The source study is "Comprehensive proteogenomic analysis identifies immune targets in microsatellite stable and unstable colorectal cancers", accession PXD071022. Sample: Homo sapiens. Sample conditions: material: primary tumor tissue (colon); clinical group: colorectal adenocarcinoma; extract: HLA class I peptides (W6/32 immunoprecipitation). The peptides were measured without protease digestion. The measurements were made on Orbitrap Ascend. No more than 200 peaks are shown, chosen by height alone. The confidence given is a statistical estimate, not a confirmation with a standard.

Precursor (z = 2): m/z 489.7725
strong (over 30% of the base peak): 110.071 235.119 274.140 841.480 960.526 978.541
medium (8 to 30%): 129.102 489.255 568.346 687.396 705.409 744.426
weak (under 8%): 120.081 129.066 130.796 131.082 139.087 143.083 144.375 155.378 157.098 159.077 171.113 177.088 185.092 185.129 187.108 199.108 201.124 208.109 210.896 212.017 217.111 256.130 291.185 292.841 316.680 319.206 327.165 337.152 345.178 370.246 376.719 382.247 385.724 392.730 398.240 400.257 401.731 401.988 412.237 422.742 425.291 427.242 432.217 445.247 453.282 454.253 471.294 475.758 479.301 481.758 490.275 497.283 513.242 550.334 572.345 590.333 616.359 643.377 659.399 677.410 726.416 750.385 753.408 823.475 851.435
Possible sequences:
  HPTAKVAPSA (confident, 99%)
Modified residues: none
Molecular formula: C43H71N13O13
Share of listed intensity explained: 64%
Cleavages seen: 8 of 9
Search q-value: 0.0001
Protein: Mannose-1-phosphate guanylyltransferase regulatory subunit alpha (GMPPA, Q96IJ6)
Organism: Homo sapiens
Measured neutral mass: 977.530 Da
Matched peaks: 177.088 is y2, 274.140 is y3, 345.178 is y4, 572.345 is y6, 643.377 is y7, 744.426 is y8, 841.480 is y9, 235.119 is b2, 705.409 is b7, 401.731 is b8++, 445.247 is b9++, 159.077 is y2-H2O, 256.130 is y3-H2O, 327.165 is y4-H2O, 726.416 is y8-H2O, 823.475 is y9-H2O, 412.237 is y9-H2O++, 217.111 is b2-H2O, 616.359 is b6-H2O, 687.396 is b7-H2O, 392.730 is b8-H2O++, 677.410 is a7, 978.541 is p, 157.098 is int(PS-CO), 171.113 is int(VA), 185.092 is int(PS), 199.108 is int(PT), 370.246 is int(AKVA), 398.240 is int(PTAK), 400.257 is int(TAKV), 568.346 is int(PTAKVA), 110.071 is immonium H